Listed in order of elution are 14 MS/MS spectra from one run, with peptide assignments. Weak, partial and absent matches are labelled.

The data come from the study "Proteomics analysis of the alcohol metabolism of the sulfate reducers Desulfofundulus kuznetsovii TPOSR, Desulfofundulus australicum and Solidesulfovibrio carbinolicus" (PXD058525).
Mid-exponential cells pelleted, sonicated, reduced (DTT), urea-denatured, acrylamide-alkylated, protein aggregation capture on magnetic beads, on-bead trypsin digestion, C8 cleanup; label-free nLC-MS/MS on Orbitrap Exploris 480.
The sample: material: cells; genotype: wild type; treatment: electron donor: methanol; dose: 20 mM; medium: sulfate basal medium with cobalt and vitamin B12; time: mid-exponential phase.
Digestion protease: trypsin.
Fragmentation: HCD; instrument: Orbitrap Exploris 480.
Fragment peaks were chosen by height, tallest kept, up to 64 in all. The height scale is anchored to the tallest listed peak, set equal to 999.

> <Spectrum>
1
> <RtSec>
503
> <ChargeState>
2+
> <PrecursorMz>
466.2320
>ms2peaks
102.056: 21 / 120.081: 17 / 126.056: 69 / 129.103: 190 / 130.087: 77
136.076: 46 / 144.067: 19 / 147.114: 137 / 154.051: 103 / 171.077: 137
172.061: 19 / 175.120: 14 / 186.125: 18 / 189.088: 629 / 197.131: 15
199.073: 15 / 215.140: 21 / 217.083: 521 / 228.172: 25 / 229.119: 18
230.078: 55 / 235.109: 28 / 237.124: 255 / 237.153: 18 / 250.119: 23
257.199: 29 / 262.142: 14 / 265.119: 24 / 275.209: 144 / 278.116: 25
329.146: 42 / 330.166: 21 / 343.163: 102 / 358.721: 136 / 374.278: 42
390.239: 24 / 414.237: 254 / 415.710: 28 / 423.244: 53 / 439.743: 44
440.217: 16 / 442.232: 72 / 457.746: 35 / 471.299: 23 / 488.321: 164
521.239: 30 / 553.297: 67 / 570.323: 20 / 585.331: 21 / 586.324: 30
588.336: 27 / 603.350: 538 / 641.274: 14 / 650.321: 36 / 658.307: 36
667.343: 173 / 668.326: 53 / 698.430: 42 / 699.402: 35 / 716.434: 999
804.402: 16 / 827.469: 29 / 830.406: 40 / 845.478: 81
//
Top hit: TYNYKDK - 0.99
Annotation:
y1: 147.114
y2: 262.142
y3: 390.239
y4: 553.297
y5: 667.343
y6: 830.406
y6(2+): 415.710
b2: 265.119
y1-18: 129.103
y1-17: 130.087
y5-17: 650.321
a2: 237.124
imm Y: 136.076

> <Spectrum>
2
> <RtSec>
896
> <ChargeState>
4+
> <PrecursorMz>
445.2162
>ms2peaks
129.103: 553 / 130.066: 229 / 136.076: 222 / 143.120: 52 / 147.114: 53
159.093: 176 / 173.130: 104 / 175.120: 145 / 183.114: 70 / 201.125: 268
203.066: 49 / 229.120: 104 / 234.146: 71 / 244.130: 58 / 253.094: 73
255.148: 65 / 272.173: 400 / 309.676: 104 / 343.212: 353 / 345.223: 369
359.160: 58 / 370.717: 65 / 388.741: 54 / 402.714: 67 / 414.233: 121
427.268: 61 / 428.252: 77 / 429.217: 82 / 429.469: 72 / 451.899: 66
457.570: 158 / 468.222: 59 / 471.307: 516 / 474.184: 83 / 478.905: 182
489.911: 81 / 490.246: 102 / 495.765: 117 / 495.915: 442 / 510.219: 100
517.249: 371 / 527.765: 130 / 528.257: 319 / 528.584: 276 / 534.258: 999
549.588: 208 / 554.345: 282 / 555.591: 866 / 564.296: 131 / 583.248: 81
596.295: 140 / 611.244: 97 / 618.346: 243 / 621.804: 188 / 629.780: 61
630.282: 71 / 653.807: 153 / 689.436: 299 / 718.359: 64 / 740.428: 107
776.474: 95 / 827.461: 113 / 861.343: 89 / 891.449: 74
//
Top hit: LDDKDHYSWM(+15.99)KAPR - 0.99
Annotation:
y1: 175.120
y2: 272.173
y3: 343.212
y4: 471.307
y5: 618.346
y5(2+): 309.676
y6(2+): 402.714
y7: 891.449
y8(2+): 527.765
y9(2+): 596.295
y10(2+): 653.807
y11(3+): 478.905
y12(3+): 517.249
y13(3+): 555.591
b2: 229.120
y2-17: 255.148
y5-64: 554.345
y6-64: 740.428
y6-64(2+): 370.717
y7-64: 827.461
y8-64(2+): 495.765
y9-64(2+): 564.296
y10-64(2+): 621.804
a2: 201.125
precursor-64(4+): 429.217
internal-DDK: 359.160
internal-DDKD: 474.184
imm Y: 136.076
imm W: 159.093
precursor-64(4+) M+1: 429.469

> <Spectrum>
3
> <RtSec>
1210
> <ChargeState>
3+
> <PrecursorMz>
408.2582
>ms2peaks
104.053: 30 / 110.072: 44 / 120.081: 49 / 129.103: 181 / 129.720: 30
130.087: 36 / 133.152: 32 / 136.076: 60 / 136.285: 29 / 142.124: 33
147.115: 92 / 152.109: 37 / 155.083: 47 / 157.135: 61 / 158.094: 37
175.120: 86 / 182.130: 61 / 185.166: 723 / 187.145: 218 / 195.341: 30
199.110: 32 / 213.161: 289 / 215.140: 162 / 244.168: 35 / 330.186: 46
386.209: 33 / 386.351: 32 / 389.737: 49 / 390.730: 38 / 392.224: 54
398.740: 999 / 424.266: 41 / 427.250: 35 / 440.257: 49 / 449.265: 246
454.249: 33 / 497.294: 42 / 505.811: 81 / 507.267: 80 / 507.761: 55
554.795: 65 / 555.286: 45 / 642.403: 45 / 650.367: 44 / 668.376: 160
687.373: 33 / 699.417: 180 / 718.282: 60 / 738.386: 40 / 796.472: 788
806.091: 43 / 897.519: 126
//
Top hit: IVITPGLRPEK - 0.99
Annotation:
y1: 147.115
y5: 642.403
y6: 699.417
y7: 796.472
y7(2+): 398.740
y8: 897.519
y8(2+): 449.265
y9(2+): 505.811
b2: 213.161
y1-18: 129.103
y1-17: 130.087
y7-18(2+): 389.737
y8-18(2+): 440.257
y9-17(2+): 497.294
a2: 185.166
internal-PG: 155.083
internal-IT-28: 187.145
internal-TP: 199.110
internal-IT: 215.140
internal-PGLRPE: 650.367

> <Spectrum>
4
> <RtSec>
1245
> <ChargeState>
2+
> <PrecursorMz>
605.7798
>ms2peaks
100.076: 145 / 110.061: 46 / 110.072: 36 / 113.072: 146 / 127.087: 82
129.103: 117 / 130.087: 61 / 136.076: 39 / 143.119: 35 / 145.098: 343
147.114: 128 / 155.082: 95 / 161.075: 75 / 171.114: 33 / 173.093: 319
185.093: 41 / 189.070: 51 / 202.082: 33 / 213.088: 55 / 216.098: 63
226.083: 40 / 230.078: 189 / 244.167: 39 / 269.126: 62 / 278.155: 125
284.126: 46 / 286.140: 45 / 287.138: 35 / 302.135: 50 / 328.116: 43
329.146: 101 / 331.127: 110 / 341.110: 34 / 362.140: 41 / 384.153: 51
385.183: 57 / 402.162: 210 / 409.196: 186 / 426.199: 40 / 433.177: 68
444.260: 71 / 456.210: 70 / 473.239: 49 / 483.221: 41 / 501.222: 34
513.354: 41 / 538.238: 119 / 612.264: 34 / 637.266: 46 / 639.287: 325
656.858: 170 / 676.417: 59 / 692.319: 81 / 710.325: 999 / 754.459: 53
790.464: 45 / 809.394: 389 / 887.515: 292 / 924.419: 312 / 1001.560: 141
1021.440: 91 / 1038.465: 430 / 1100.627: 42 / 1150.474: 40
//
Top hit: ATNDVATEMMK - 0.99
Annotation:
y1: 147.114
y2: 278.155
y3: 409.196
y4: 538.238
y5: 639.287
y6: 710.325
y7: 809.394
y8: 924.419
y9: 1038.465
b2: 173.093
b3: 287.138
b4: 402.162
y1-18: 129.103
y1-17: 130.087
y6-18: 692.319
y9-17: 1021.440
b2-18: 155.082
b3-18: 269.126
b4-18: 384.153
b5-18: 483.221
a2: 145.098
internal-VA-28: 143.119
internal-VA: 171.114
internal-ND-28: 202.082
internal-TN: 216.098
internal-ND: 230.078
internal-ATE-18: 284.126
internal-DVA: 286.140
internal-ATE: 302.135
internal-NDV: 329.146
internal-TND: 331.127
internal-TEM: 362.140
internal-ATEM: 433.177
Probable second peptide in the scan: GMTTDPDVNPNYIRPK (3+, m/z 606.64): b2 189.070, y2 244.167, y4 513.354, y5 676.417, y6 790.464, y7 887.515, y8 1001.560, y9 1100.627

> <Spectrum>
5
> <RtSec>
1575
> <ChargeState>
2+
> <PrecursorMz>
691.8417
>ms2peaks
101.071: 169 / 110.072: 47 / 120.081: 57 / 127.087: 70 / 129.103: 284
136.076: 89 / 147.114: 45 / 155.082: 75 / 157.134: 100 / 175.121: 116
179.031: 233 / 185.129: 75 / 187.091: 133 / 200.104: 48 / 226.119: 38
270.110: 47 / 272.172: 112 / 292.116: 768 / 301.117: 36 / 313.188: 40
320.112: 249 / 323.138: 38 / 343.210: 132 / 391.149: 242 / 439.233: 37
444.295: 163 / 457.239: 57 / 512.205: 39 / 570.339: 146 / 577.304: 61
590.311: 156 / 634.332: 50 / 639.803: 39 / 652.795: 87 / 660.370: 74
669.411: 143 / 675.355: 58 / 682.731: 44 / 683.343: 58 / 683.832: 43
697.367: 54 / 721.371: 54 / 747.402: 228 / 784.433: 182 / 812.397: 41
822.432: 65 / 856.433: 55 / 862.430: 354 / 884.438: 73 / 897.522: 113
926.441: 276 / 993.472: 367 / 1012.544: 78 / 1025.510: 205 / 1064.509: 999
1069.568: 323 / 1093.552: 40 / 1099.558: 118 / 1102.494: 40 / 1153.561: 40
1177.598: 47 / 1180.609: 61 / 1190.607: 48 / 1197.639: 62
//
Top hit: DNKVNDEVFFR - 0.90
Annotation:
y1: 175.121
y5: 697.367
y6: 812.397
y7: 926.441
y8: 1025.510
y9(2+): 577.304
y10(2+): 634.332
b4: 457.239
b4-18: 439.233
imm F: 120.081
Probable second peptide in the scan: LAQGDLDVNIAPR (2+, m/z 691.38): b2 185.129, y2 272.172, b3 313.188, y3 343.210, y5 570.339, y6 669.411, y7 784.433, y8 897.522, y9 1012.544, y10 1069.568

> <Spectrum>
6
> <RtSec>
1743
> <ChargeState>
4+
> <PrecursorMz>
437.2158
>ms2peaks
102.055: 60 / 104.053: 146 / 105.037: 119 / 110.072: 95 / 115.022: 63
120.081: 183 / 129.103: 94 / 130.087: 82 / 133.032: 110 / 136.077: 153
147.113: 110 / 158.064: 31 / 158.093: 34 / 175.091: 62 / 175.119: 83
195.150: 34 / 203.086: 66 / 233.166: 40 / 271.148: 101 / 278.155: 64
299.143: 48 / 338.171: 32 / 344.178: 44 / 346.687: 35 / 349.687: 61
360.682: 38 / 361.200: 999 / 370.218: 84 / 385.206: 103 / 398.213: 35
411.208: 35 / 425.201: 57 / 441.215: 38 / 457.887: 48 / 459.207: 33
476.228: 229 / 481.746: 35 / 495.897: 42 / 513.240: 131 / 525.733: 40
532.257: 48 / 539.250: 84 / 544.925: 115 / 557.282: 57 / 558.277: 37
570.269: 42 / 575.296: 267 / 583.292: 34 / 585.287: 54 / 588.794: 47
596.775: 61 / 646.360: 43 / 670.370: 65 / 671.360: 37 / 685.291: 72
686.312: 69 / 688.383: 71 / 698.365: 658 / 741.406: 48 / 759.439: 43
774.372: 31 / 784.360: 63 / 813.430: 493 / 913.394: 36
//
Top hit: LFNHLAHEVDEYMK - 0.99
Annotation:
y1: 147.113
y2: 278.155
y3: 441.215
y4: 570.269
y5: 685.291
y6: 784.360
y7: 913.394
y8(2+): 525.733
y11(2+): 686.312
y11(3+): 457.887
y12(3+): 495.897
y13(3+): 544.925
b8(2+): 481.746
b10(2+): 588.794
y1-18: 129.103
y1-17: 130.087
a2: 233.166
imm E: 102.055
imm M: 104.053
imm H: 110.072
imm F: 120.081
imm Y: 136.077

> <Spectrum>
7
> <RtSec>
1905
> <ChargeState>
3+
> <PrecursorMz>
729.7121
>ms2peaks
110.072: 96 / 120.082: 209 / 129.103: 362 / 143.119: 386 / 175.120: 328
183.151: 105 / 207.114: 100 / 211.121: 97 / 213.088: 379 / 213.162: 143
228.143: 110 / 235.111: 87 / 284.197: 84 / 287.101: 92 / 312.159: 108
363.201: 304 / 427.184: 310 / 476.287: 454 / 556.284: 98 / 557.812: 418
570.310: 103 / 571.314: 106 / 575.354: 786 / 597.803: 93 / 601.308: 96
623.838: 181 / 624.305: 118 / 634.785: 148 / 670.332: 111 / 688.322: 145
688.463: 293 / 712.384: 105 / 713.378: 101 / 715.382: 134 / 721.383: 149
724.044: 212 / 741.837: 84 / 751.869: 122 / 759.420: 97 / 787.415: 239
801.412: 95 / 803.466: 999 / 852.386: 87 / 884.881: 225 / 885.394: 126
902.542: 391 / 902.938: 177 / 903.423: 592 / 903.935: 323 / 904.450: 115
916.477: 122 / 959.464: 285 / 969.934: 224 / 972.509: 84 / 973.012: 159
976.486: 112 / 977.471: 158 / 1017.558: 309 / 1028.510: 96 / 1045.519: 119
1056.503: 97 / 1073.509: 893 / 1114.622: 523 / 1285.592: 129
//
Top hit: ARPEFSVDGNPDVDIVISTR - 0.99
Annotation:
y1: 175.120
y3: 363.201
y4: 476.287
y5: 575.354
y7: 803.466
y8: 902.542
y9: 1017.558
y10: 1114.622
y10(2+): 557.812
b5: 601.308
b7: 787.415
b9: 959.464
b10: 1073.509
b12: 1285.592
b2-17: 211.121
b6-18: 670.332
b12-17(2+): 634.785
b14-17(2+): 741.837
b17-17(2+): 904.450
a7: 759.420
a10: 1045.519
precursor-17(3+): 724.044
internal-FS-28: 207.114
internal-PD: 213.088
internal-IV: 213.162
internal-FS: 235.111
internal-DGN: 287.101
internal-PDV: 312.159
internal-PDVD: 427.184
imm F: 120.082

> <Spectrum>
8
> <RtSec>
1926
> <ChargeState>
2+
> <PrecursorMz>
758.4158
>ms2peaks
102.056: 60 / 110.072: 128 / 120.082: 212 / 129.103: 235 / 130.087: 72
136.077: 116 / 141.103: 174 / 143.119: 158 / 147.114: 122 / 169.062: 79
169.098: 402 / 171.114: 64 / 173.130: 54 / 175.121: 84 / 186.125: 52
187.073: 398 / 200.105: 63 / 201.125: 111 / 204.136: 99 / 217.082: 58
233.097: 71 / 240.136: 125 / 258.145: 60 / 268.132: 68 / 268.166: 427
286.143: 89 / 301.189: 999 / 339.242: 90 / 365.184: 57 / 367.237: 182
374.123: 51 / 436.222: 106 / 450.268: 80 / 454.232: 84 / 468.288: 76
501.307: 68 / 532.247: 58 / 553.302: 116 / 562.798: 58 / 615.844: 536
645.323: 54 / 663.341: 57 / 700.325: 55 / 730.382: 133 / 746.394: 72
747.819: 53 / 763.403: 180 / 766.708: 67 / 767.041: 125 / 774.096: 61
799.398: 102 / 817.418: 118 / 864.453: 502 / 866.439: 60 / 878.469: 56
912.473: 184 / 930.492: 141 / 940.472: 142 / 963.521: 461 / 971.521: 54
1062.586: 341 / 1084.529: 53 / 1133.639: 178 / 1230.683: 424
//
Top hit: EGVPAVVTFDSIPGK - 0.99
Annotation:
y1: 147.114
y2: 204.136
y3: 301.189
y5: 501.307
y7: 763.403
y8: 864.453
y9: 963.521
y10: 1062.586
y12: 1230.683
y12(2+): 615.844
b2: 187.073
b3: 286.143
b5: 454.232
b6: 553.302
y1-18: 129.103
y1-17: 130.087
y2-18: 186.125
b2-18: 169.062
b3-18: 268.132
b4-18: 365.184
b5-18: 436.222
b11-18: 1084.529
a1: 102.056
a3: 258.145
internal-PA-28: 141.103
internal-AV-28: 143.119
internal-PA: 169.098
internal-AV: 171.114
internal-VT-28: 173.130
internal-VT: 201.125
internal-VPA: 268.166
internal-VPAV: 367.237
internal-PAVVT: 468.288
imm F: 120.082

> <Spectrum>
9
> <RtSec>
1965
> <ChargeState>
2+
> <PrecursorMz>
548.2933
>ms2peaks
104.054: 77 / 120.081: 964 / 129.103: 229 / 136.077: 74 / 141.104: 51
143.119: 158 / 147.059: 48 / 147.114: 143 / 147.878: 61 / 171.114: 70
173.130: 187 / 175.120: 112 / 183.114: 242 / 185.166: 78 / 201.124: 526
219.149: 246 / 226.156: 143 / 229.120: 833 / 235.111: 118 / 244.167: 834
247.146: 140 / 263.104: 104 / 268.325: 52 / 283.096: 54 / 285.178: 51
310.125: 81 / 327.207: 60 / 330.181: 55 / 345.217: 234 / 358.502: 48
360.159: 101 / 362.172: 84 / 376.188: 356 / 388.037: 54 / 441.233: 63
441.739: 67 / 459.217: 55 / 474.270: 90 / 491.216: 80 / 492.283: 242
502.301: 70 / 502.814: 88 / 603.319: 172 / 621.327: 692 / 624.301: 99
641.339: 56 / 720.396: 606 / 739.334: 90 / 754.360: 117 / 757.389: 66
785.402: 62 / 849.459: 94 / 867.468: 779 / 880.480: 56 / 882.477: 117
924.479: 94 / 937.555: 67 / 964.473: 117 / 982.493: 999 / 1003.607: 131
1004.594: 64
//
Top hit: IDFVEFTPK - 0.99
Annotation:
y1: 147.114
y2: 244.167
y3: 345.217
y4: 492.283
y5: 621.327
y6: 720.396
y7: 867.468
y8: 982.493
b2: 229.120
b3: 376.188
y1-18: 129.103
y2-18: 226.156
y3-18: 327.207
y4-18: 474.270
y5-18: 603.319
y7-18: 849.459
a2: 201.124
internal-FV-28: 219.149
internal-DF-28: 235.111
internal-FV: 247.146
internal-DF: 263.104
internal-DFV: 362.172
internal-DFVE: 491.216
imm F: 120.081

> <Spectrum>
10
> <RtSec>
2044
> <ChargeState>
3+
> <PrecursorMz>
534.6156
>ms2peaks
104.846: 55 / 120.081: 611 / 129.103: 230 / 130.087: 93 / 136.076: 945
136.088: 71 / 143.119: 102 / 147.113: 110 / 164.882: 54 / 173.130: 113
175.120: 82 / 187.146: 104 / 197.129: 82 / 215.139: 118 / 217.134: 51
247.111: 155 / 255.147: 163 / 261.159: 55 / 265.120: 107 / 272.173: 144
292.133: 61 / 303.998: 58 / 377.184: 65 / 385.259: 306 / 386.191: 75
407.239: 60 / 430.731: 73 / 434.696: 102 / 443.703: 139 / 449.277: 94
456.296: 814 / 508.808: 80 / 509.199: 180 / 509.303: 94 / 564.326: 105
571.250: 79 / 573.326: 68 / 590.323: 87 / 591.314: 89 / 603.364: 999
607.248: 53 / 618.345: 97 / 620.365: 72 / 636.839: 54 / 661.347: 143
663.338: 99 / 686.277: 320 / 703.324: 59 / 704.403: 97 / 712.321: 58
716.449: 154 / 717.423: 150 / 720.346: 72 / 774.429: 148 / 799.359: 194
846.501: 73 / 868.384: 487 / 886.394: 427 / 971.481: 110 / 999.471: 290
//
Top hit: SDRPDDLSLFALPR - 0.99
Annotation:
y1: 175.120
y2: 272.173
y3: 385.259
y4: 456.296
y5: 603.364
y6: 716.449
b5: 571.250
b6: 686.277
b7: 799.359
b8: 886.394
b8(2+): 443.703
b9: 999.471
y2-17: 255.147
b8-18: 868.384
b8-18(2+): 434.696
a9: 971.481
internal-LF: 261.159
imm F: 120.081

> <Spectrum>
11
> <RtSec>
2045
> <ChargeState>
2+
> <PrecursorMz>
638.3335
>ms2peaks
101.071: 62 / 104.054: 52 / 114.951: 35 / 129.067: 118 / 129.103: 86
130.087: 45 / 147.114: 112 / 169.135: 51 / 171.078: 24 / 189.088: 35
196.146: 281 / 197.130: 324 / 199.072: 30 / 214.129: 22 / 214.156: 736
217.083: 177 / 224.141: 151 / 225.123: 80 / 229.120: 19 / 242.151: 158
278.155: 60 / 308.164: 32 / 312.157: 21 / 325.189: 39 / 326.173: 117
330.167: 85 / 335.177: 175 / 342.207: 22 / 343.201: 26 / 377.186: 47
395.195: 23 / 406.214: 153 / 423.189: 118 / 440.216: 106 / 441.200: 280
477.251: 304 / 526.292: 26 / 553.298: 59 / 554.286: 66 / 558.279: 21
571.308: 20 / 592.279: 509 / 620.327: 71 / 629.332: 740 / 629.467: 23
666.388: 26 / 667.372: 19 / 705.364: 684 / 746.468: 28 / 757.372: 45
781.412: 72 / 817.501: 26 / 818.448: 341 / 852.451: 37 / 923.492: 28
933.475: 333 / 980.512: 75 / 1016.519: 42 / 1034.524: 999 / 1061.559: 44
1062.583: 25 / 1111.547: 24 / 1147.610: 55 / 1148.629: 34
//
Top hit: QITDLLDAAGMK - 0.90
Annotation:
y1: 147.114
y2: 278.155
y3: 335.177
y4: 406.214
y5: 477.251
y6: 592.279
y7: 705.364
y8: 818.448
y9: 933.475
y10: 1034.524
y11: 1147.610
b2: 242.151
b3: 343.201
b5: 571.308
y1-18: 129.103
y1-17: 130.087
y10-18: 1016.519
b2-18: 224.141
b2-17: 225.123
b3-18: 325.189
b3-17: 326.173
b4-18: 440.216
b4-17: 441.200
b5-18: 553.298
b5-17: 554.286
b6-18: 666.388
b6-17: 667.372
b7-18: 781.412
b8-18: 852.451
b9-18: 923.492
b10-18: 980.512
b11-18: 1111.547
a1: 101.071
a2: 214.156
precursor-18(2+): 629.332
internal-AG: 129.067
internal-TD-28: 189.088
internal-TD-18: 199.072
internal-TD: 217.083
internal-DL: 229.120
internal-ITD-18: 312.157
internal-ITD: 330.167
internal-DLL: 342.207
imm M: 104.054

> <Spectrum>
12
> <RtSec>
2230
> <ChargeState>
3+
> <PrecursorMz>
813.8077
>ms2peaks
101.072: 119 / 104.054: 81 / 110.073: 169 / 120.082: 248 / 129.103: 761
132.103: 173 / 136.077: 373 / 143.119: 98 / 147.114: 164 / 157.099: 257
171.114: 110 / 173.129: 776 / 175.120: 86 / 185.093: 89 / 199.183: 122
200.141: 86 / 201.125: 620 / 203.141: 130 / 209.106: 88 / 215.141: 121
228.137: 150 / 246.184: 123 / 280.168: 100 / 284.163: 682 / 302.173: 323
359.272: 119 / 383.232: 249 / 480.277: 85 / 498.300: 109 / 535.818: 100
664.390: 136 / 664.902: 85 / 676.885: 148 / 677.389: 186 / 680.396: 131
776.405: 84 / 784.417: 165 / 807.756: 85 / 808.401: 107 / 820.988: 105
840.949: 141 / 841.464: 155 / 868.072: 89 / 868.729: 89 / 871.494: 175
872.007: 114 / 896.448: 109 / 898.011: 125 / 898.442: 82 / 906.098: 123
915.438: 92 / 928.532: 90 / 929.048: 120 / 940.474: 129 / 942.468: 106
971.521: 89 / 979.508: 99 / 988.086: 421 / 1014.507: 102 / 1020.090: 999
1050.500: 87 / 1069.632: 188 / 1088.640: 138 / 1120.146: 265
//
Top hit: TVTVPSITVVDVRPEM(+15.99)NLILVK - 0.90
Annotation:
y1: 147.114
y2: 246.184
y3: 359.272
y11(2+): 664.390
y14(2+): 820.988
y15(2+): 871.494
y18(2+): 1020.090
y19(2+): 1069.632
y20(2+): 1120.146
b2: 201.125
b3: 302.173
b5: 498.300
y1-18: 129.103
y18-64(2+): 988.086
b3-18: 284.163
b4-18: 383.232
b5-18: 480.277
b7-18: 680.396
a2: 173.129
internal-PS-28: 157.099
internal-PS: 185.093
internal-NL-28: 200.141
internal-IT: 215.141
internal-NL: 228.137
imm M: 104.054

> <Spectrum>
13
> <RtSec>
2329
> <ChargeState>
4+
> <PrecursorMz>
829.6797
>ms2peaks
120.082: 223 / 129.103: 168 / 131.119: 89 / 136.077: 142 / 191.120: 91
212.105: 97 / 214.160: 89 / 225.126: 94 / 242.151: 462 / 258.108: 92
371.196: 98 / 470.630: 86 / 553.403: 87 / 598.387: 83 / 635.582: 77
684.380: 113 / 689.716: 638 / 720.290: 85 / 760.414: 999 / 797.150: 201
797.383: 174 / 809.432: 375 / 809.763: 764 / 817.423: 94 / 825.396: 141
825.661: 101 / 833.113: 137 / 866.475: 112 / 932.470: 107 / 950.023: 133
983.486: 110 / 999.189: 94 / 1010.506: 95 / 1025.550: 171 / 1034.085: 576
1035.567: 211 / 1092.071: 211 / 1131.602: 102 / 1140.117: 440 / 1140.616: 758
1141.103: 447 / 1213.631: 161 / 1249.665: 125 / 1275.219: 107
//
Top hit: IQESDM(+15.99)VAFPDPATFQLVAWRPSDRPVAR - 0.90
Annotation:
y5: 598.387
y16(2+): 950.023
y18(2+): 1034.085
y18(3+): 689.716
y20(2+): 1140.117
y20(3+): 760.414
y21(2+): 1213.631
y21(3+): 809.432
y22(3+): 833.113
b2: 242.151
b3: 371.196
b6: 720.290
y9-18: 1035.567
y18-17(2+): 1025.550
y20-17(2+): 1131.602
b2-17: 225.126
a2: 214.160
internal-QE: 258.108
imm F: 120.082
y21(3+) M+1: 809.763
y20(2+) M+1: 1140.616

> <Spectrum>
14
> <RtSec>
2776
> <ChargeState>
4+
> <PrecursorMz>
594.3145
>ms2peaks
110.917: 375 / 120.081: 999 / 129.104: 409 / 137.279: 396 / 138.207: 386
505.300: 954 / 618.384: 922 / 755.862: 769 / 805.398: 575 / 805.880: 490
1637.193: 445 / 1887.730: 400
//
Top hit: KAFANMAEAFKDADVFLGLSTK - 0.60; something unlisted - 0.40
Annotation:
y5: 505.300
y6: 618.384
b14(2+): 755.862
b15(2+): 805.398
imm F: 120.081